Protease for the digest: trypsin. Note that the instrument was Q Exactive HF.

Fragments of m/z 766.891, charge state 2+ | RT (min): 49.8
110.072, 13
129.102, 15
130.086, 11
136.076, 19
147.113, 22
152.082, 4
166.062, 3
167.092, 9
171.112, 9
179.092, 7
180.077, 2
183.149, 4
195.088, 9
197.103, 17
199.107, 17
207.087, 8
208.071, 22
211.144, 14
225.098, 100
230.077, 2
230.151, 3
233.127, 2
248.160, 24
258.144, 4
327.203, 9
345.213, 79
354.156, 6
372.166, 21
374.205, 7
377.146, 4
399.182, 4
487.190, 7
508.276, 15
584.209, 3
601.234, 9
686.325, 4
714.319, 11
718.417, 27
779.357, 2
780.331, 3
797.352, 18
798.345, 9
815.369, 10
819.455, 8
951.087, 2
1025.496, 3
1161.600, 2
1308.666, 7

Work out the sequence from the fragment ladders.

A precursor at m/z 766.891 with charge 2+ means a neutral mass of 1531.767 Da.

Beginning at water plus a proton (19.018), read the y ions from the C-terminus:
y1 147.113: +128.095 = K
y2 248.160: +101.047 = T
y3 345.213: +97.053 = P
y4 508.276: +163.063 = Y
y6 718.417: +210.141 = a mass that would fit L/I + P
y7 819.455: +101.038 = T
y? 1161.600: +342.145 = a gap that this step does not resolve
y? 1308.666: +147.066 = F
MH+ exceeds the last y ion by 224.11, corresponding to a mass that would fit H + S

Beginning at a proton (1.007), read the b ions from the N-terminus:
b2 225.098: +224.091 = a mass that would fit H + S
b3 372.166: +147.068 = F
b4 487.190: +115.024 = D
b5 601.234: +114.044 = N
b6 714.319: +113.085 = L/I
b7 815.369: +101.050 = T
b9 1025.496: +210.127 = a mass that would fit L/I + P

That gives [224.091 Da]FDNLT[210.127 Da]YPTK; these steps do not settle the rest. I and L are not distinguished.

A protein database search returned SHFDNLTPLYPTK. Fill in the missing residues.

- SH: calculated 224.091, observed 224.091
- PL: calculated 210.137, observed 210.127
The peptide's calculated mass is 1531.767 Da.

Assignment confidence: high, 99%
Annotated peaks:
- y1, 147.113
- y2, 248.160
- y3, 345.213
- y4, 508.276
- y6, 718.417
- y7, 819.455
- y10, 1161.600
- y11, 1308.666
- b2, 225.098
- b3, 372.166
- b4, 487.190
- b5, 601.234
- b6, 714.319
- b7, 815.369
- b9, 1025.496
- y1-H2O, 129.102
- y1-NH3, 130.086
- y2-H2O, 230.151
- y3-H2O, 327.203
- b2-H2O, 207.087
- b3-H2O, 354.156
- b5-NH3, 584.209
- b7-H2O, 797.352
- b7-NH3, 798.345
- b7-H2O^2, 399.182
- a2, 197.103
- a6, 686.325
- TP-CO internal, 171.112
- PL-CO internal, 183.149
- TP internal, 199.107
- PL internal, 211.144
- DN internal, 230.077
- PLY internal, 374.205
- FDN internal, 377.146
- immonium H, 110.072
- immonium Y, 136.076